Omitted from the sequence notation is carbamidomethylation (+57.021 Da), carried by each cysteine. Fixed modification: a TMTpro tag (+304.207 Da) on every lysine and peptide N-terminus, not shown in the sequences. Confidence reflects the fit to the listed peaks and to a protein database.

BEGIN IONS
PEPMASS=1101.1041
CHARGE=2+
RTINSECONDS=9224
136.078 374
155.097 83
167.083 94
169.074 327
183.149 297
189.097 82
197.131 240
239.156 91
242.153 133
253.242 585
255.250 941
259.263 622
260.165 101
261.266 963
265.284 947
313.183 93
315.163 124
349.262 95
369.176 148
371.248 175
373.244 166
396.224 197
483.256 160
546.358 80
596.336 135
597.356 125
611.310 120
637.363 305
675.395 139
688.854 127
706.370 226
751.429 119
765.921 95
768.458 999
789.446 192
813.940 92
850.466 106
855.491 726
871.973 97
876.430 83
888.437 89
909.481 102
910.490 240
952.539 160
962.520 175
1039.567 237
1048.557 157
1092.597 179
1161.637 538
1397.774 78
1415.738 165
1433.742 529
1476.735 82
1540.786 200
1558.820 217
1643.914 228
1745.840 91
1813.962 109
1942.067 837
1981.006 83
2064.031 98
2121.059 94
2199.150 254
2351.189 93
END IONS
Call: QLENGTTLGQSPLGQIQL
Certainty: 98%
Chemical formula: C89[13C]7H162N24[15N]2O32; Theoretical neutral mass: 2200.2024 Da; Explained intensity: 36%; Cleavages seen: 10 of 17; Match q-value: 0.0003
Fragment annotation:
mz,ion
260.165,y2
373.244,y3
768.458,y7
855.491,y8
546.358,b2
675.395,b3
789.446,b4
1048.557,b7
1161.637,b8
1433.742,b11
1643.914,b13
1942.067,b16
751.429,y7-17
1415.738,b11-18
1092.597,precursor-17(2+)
396.224,PLGQ internal
637.363,PLGQIQ internal

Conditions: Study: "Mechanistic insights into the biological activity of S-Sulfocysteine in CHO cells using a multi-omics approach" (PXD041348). Sample source (organism): Cricetulus griseus. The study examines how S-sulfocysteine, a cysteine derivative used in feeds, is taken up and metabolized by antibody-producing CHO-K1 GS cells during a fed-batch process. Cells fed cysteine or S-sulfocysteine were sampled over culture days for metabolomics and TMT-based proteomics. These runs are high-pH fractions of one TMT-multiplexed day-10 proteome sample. Recorded for this sample: run type: fraction series; strain: CHO-K1 GS; material: cells; extract: tryptic peptides, high pH reversed-phase fraction; fraction: fraction 3. The protease used was trypsin. Instrument used: timsTOF Pro.